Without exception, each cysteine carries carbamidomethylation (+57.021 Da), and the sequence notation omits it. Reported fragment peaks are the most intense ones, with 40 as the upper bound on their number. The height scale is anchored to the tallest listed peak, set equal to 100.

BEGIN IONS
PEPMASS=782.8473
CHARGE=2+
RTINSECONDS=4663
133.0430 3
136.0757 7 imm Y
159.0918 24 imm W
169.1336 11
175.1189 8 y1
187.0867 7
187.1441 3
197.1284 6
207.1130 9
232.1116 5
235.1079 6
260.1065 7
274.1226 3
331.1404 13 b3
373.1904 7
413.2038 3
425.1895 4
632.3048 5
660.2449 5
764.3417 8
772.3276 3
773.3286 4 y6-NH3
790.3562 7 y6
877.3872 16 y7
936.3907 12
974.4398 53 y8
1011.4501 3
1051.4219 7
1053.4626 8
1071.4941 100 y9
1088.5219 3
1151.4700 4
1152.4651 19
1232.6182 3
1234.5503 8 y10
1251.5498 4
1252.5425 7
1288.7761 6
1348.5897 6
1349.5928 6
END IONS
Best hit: SGWYPPSGTYMYR
How sure: near certain, 99%
Molecular formula: C73H97N17O20S
Calculated monoisotopic mass: 1563.6816 Da
Intensity explained: 57%
Protein: SHSP domain-containing protein (g.19462, A0A1B6F6S9)
Protein positions: 38-50
Neutral mass: 1563.680 Da

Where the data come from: Sample details: organism: Cuerna striata; material: spermatostyles (pooled from several males); extract: SDS-PAGE gel slice, in-gel tryptic digest; fraction: gel slice 4. Proteolysis: trypsin. Data were collected on Orbitrap Fusion Lumos.